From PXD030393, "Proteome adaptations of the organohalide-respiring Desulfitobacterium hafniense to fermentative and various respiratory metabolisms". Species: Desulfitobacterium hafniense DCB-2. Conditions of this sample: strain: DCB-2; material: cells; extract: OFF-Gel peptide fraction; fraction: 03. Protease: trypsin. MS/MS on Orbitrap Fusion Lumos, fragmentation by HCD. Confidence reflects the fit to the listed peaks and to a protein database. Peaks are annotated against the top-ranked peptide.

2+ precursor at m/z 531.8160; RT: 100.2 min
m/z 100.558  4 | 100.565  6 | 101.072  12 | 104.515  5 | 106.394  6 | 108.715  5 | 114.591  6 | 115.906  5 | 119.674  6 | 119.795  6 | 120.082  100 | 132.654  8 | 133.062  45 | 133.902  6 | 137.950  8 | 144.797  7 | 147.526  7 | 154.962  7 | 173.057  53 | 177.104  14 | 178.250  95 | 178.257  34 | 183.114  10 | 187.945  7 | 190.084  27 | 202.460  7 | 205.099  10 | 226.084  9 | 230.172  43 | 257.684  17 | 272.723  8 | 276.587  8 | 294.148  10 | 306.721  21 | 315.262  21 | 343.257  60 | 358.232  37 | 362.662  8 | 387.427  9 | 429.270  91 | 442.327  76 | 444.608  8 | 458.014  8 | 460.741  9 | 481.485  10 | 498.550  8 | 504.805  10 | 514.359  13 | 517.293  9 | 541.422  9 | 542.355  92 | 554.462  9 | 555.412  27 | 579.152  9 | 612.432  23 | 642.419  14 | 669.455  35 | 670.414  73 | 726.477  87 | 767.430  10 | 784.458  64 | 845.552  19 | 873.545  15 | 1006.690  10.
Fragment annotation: 133.062 -> y1 +N | 190.084 -> y2 +G | 343.257 -> b1 +(+229.16)-I | 442.327 -> b2 +V | 555.412 -> b3 +I | 612.432 -> b4 +G | 669.455 -> b5 +G | 726.477 -> b6 +G | 873.545 -> b7 +F | 173.057 -> y2-NH3 | 315.262 -> a1 | 845.552 -> a7 | 120.082 -> Imm-F | 230.172 -> cleaved tag
Peptide candidates:
  (+229.16)-IVIGGGFGN, 0.99
Formula: C46[13C]4H80N11[15N]O13 | Calculated mass: 1061.6072 Da | Mass error: +9.6 ppm | Share of listed intensity explained: 42% | Cleavages seen: 8 of 8 | Protein match: Ferredoxin (Dhaf_2795, B8FXA0) | Specificity: one end was not made by the enzyme